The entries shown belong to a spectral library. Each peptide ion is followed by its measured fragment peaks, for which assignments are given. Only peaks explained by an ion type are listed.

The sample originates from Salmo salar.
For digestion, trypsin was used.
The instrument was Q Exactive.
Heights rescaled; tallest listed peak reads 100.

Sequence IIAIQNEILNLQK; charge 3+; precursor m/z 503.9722
157.134	22	int IA-CO
185.128	18	int IA
199.180	77	a2
227.175	57	b2
242.149	21	int IQ
257.161	18	y2-H2O
258.144	34	y2-NH3
275.171	21	y2
298.213	61	b3
313.188	11	int AIQ
341.218	36	int ILN
356.191	13	int IQN
372.150	16	int QNE
383.301	15	a4
388.255	30	y3
411.296	13	b4
502.299	42	y4
539.355	8	b5
541.305	8	y9-H2O(2+)
598.358	10	y5-NH3
615.383	100	y5
653.397	7	b6
728.466	38	y6
765.414	2	b7-NH3
782.437	9	b7
839.497	5	y7-H2O
857.506	4	y7
954.533	4	y8-NH3
971.545	5	y8
1082.579	5	y9-NH3
ID confidence: 0.99